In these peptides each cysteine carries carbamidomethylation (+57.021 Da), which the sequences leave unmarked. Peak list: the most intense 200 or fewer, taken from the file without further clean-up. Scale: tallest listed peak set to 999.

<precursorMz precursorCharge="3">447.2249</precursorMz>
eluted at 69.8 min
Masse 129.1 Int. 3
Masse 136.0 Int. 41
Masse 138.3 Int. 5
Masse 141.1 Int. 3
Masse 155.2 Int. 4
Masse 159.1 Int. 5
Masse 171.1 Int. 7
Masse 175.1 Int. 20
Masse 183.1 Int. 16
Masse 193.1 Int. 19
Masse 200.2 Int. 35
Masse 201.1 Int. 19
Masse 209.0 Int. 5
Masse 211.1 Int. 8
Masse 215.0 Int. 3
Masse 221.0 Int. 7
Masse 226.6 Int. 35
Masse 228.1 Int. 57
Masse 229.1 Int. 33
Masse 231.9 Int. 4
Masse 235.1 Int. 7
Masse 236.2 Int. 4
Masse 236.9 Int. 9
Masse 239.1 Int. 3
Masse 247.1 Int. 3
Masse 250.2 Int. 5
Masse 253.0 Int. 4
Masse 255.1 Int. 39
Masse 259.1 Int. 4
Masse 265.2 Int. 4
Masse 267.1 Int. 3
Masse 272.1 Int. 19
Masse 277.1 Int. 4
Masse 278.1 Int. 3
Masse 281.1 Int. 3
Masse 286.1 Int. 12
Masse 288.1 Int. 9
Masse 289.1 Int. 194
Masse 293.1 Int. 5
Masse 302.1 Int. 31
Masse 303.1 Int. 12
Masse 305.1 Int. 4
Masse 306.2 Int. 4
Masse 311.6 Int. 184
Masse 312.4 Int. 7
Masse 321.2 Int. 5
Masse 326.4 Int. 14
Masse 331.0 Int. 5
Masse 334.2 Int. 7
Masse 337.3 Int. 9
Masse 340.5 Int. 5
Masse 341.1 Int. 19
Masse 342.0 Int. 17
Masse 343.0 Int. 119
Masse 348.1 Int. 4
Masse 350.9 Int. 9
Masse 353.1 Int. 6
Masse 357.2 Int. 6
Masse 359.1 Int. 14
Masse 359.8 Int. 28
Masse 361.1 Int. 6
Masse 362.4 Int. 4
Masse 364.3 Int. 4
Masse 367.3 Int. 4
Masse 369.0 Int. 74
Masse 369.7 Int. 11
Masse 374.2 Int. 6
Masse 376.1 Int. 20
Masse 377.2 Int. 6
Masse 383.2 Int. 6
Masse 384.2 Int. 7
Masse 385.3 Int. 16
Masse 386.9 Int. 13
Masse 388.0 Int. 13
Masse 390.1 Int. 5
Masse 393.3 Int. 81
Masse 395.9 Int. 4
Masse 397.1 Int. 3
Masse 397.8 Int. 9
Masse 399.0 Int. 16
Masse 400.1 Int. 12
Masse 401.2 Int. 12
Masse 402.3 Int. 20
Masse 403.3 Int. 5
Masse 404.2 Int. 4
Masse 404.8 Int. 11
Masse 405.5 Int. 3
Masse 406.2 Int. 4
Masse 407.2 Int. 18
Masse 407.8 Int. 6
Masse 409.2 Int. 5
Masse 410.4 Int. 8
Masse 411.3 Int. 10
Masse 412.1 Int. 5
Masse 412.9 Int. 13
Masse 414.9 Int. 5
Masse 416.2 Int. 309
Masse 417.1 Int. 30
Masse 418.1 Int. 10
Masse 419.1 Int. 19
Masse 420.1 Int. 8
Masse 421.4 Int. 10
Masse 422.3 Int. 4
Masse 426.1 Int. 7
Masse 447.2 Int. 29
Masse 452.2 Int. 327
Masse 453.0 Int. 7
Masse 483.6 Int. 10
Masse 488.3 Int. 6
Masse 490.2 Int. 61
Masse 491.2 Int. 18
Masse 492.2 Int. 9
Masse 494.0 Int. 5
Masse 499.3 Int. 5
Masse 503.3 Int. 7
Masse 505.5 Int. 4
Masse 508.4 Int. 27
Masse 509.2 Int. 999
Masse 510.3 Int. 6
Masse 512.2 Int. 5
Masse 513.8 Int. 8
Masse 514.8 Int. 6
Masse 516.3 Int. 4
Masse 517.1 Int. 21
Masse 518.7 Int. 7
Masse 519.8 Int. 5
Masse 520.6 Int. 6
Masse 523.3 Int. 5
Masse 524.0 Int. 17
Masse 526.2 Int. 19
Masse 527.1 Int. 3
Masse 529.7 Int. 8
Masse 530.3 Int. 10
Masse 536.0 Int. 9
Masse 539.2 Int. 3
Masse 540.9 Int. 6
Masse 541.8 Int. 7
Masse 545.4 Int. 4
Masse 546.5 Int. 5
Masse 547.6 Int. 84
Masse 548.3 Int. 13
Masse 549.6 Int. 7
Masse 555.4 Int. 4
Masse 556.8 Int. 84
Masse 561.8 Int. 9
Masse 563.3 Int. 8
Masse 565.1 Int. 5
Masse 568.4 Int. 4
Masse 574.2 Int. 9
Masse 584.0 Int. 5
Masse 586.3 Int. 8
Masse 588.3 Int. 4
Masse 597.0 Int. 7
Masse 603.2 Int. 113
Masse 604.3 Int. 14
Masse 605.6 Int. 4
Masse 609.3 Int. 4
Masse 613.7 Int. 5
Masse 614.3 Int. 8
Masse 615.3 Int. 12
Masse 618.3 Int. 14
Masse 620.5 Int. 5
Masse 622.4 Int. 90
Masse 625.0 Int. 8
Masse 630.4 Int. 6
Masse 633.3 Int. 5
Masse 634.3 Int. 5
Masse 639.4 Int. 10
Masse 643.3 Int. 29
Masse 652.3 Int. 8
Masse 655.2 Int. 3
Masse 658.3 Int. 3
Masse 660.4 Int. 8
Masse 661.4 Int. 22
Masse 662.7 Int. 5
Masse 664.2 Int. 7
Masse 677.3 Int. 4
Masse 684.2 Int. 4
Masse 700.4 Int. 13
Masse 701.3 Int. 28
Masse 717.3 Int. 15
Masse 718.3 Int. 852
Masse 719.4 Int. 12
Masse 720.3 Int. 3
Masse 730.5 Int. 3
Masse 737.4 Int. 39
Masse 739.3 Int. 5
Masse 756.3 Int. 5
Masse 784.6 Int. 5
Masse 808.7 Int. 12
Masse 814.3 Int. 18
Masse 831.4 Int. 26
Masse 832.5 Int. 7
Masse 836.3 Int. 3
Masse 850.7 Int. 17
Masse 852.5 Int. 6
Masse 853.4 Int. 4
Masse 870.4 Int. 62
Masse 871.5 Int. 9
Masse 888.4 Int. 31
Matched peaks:
- Y immonium, 136.0
- a2, 200.2
- y3(2+), 226.6
- b2, 228.1
- y4(2+), 255.1
- y2, 289.1
- b5(2+), 302.1
- y5(2+), 311.6
- b3, 343.0
- b6(2+), 359.8
- y6(2+), 369.0
- b7(2+), 416.2
- y3, 452.2
- b4, 490.2
- b4 iso1, 491.2
- y4, 509.2
- y4 iso1, 510.3
- y9-18(2+), 547.6
- y9(2+), 556.8
- b5, 603.2
- b5 iso1, 604.3
- y5, 622.4
- b6-17, 701.3
- b6, 718.3
- b6 iso1, 719.4
- y6, 737.4
- b7, 831.4
- b7 iso1, 832.5
- b8-18, 870.4
- b8-18 iso1, 871.5
- b8, 888.4
Likeliest peptide: NLDFLDLGYNR
Estimated probability: 99%
Mods: none; Monoisotopic mass: 1338.6568 Da; Error: -2.9 ppm; Bonds covered: 8 of 10; Precursor neutral mass: 1338.653 Da; Order not fixed by the main ion series: N1-L2, N10-R11

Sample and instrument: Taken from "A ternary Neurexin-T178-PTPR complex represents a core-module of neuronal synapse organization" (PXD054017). Species listed for the study: Mus musculus and Rattus norvegicus. Sample details: material: brain membrane fraction; treatment: affinity purification with anti-NRX1-3; method: Orbitrap Elite, CID top10. The protease used was trypsin. Method used for fragmentation: CID. Fragments were measured at unit resolution, so match them within 0.5 m/z.